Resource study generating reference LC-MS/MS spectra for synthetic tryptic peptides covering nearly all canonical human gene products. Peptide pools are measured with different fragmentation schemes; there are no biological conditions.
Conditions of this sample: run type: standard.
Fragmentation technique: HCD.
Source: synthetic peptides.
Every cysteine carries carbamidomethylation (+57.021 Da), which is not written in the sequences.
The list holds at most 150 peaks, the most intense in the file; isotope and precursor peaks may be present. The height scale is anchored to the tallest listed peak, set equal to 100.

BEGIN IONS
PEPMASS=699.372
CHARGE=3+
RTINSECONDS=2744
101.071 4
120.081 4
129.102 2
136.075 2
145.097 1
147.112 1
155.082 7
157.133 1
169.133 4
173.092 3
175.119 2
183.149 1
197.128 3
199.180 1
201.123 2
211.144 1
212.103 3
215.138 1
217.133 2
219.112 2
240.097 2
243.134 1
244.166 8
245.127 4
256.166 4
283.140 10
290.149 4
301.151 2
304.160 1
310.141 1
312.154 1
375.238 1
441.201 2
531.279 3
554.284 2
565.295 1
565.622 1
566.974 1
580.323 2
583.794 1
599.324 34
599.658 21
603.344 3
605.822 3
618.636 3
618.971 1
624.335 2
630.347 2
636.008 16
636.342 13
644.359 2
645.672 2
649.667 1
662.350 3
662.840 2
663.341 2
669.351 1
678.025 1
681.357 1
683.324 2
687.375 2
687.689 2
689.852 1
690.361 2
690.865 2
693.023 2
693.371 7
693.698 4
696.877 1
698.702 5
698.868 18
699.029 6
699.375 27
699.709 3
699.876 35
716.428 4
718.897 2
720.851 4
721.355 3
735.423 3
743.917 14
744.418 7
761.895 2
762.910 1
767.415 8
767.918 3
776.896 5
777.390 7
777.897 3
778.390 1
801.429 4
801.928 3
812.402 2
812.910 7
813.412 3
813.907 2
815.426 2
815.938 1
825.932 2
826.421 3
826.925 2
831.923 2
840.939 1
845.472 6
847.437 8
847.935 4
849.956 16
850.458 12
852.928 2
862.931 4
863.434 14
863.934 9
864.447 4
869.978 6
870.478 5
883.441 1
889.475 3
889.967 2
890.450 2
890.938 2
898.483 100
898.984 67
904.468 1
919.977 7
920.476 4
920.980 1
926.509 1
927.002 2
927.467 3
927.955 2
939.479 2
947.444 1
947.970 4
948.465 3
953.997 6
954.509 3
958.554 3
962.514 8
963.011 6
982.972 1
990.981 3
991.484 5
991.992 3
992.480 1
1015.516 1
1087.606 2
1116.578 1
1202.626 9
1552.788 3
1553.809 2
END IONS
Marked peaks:
147.112 → y1
244.166 → y2
531.279 → y5
644.359 → y6
687.375 → y12^2
743.917 → y13^2
801.429 → y14^2
849.956 → y15^2
898.483 → y16^2
599.324 → y16^3
962.514 → y17^2
173.092 → b2
301.151 → b3
129.102 → y1-H2O
889.475 → y16-H2O^2
953.997 → y17-NH3^2
155.082 → b2-H2O
283.140 → b3-H2O
145.097 → a2
693.371 → p-H2O^3
699.375 → p^3
169.133 → internal PV-CO
197.128 → internal PV
215.138 → internal LT
310.141 → internal PPD
101.071 → imm Q
120.081 → imm F
599.658 → y16^3 M+1
699.709 → p^3 M+1
744.418 → y13^2 M+1
801.928 → y14^2 M+1
850.458 → y15^2 M+1
898.984 → y16^2 M+1
963.011 → y17^2 M+1
Peptide candidates: {"ATQPPDLRPVETFLTGEPK": "99%"}
Modifications: none; Calculated monoisotopic mass: 2095.0950 Da; Share of listed intensity explained: 50%; Measured neutral mass: 2095.094 Da; Order not shown by the fragments: A1-T2, R8-F13, T15-E17